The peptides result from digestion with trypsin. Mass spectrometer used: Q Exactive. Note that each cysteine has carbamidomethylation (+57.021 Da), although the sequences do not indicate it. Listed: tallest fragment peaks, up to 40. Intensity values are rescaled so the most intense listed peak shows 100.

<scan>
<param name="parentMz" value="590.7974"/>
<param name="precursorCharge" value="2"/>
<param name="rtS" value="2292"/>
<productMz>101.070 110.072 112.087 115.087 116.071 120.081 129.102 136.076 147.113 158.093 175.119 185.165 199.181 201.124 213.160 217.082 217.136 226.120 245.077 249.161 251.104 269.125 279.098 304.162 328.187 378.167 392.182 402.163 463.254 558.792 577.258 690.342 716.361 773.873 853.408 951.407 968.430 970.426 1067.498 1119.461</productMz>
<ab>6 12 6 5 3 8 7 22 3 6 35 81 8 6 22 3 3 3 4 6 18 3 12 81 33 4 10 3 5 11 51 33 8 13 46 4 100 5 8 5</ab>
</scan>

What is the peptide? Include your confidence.
1) LVDYLGTDER: secure

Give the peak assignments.
112.087 imm(R-NH3); 136.076 imm(Y); 158.093 y1-NH3; 175.119 y1; 185.165 a2; 213.160 b2; 217.082 int(TD); 245.077 int(DE); 251.104 int(DY-CO); 279.098 int(DY); 304.162 y2; 328.187 b3; 378.167 int(VDY); 392.182 int(DYL); 402.163 y3-NH3; 577.258 y5; 690.342 y6; 853.408 y7; 951.407 y8-NH3; 968.430 y8; 1067.498 y9

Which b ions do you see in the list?
b2 and b3.

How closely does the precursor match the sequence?
A theoretical m/z of 590.7959 puts the error at +2.6 ppm.

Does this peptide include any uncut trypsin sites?
The peptide contains none.

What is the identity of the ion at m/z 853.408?
m/z 853.408 is y7: the last 7 residues (YLGTDER), charge 1+.